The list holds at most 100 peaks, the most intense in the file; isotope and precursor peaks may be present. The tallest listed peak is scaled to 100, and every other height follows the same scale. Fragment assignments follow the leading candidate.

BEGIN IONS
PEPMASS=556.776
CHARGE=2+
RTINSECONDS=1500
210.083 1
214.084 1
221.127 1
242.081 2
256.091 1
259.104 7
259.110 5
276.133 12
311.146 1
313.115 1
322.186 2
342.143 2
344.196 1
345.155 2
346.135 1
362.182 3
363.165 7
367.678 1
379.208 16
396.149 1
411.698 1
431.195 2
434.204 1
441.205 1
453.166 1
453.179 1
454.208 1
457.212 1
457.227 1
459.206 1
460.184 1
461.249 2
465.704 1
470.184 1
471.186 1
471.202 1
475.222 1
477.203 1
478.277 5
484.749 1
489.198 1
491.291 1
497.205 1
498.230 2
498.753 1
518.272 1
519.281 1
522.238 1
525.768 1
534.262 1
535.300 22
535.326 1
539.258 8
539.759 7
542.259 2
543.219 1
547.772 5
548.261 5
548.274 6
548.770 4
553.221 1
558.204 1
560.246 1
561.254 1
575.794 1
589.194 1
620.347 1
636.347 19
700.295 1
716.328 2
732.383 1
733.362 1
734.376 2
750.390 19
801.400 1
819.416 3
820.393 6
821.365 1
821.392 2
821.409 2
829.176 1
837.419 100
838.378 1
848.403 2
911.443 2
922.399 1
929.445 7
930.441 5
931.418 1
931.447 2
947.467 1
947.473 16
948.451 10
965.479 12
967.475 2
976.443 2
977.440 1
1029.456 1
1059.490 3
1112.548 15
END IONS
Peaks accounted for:
y8	837.419
y5	535.300
y6	636.347
y7	750.390
y9-H2O	947.473
y3	379.208
prec	1112.548
b2	276.133
y9	965.479
y9-NH3	948.451
b3	363.165
prec-H2O++ isotope	548.274
y8-NH3	820.393
b2-NH3	259.110
prec-NH3++	548.261
y4	478.277
prec-H2O++	547.772
prec-H2O++ 2nd isotope	548.770
y3-NH3	362.182
y8-H2O	819.416
b3-H2O	345.155
y2	322.186
y8-NH3 isotope	821.392
b7-H2O	716.328
y4-NH3	461.249
b3-NH3	346.135
b4	477.203
y5-NH3	518.272
b5-H2O	560.246
y7-NH3	733.362
y7-H2O	732.383
b4-NH3	460.184
Interpretation: FQSNTGVGFR (confidence 99%)
Mods: none; Explained intensity: 75%; Bonds covered: 8 of 9; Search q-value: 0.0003; Source protein: TonB-dependent receptor (CCNA_00210, A0A0H3C4Q2); Protein positions: 266-275; Species: Caulobacter vibrioides; Termini: one end was not made by the enzyme

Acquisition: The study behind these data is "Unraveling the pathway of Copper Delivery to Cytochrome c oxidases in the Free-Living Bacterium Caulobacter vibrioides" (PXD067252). Origin (species): Caulobacter vibrioides NA1000. Experimental condition: strain: NA1000; material: whole cells. Proteolysis was carried out with trypsin. The instrument was timsTOF Pro.